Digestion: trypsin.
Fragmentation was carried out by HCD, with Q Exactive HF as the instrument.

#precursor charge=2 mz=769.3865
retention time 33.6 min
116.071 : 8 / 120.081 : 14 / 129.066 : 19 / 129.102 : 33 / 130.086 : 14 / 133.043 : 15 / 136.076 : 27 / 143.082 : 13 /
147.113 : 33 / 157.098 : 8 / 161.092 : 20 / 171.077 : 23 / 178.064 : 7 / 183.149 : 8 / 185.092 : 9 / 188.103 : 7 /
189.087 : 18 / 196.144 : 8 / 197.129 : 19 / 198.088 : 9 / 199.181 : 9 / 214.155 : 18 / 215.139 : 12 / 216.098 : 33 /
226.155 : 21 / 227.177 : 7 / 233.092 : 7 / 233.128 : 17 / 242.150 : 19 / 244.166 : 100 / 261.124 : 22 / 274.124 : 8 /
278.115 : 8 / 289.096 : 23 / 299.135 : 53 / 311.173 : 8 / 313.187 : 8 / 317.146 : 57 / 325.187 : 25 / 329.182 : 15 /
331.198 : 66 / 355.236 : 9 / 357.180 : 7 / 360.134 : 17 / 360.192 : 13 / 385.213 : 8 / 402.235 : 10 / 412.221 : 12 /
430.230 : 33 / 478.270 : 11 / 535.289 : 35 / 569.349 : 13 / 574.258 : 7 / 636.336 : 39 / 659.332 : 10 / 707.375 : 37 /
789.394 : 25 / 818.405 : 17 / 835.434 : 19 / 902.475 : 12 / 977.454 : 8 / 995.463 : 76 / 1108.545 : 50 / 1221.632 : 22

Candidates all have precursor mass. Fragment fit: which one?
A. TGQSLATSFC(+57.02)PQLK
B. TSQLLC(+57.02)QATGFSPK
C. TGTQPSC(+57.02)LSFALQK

Selected: B, TSQLLC(+57.02)QATGFSPK. Count of matched b and y ions: 2 for A, 14 for B and 1 for C.

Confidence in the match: high, 99%
Ion assignments: imm(F) = 120.08, y1-H2O+ = 129.10, y1-NH3+ = 130.09, imm(C(cam)) = 133.04, y1+ = 147.11, internal SP-CO = 157.10, a2+ = 161.09, b2-H2O+ = 171.08, internal SP = 185.09, internal SQ-CO = 188.10, b2+ = 189.09, internal SQ-H2O = 198.09, internal LL-CO = 199.18, internal QL-CO = 214.16, internal SQ = 216.10, y2-H2O+ = 226.16, internal LL = 227.18, internal QL = 242.15, y2+ = 244.17, internal LC(+57.02) = 274.12, internal C(+57.02)Q = 289.10, b3-H2O+ = 299.14, internal SQL-H2O = 311.17, y3-H2O+ = 313.19, b3+ = 317.15, internal SQL = 329.18, y3+ = 331.20, internal QLL = 355.24, internal C(+57.02)QA = 360.13, a4+ = 402.24, b4-H2O+ = 412.22, b4+ = 430.23, y4+ = 478.27, y5+ = 535.29, y6+ = 636.34, y7+ = 707.38, y8-NH3+ = 818.41, y8+ = 835.43, y9-H2O+ = 977.45, y9+ = 995.46, y10+ = 1108.55, y11+ = 1221.63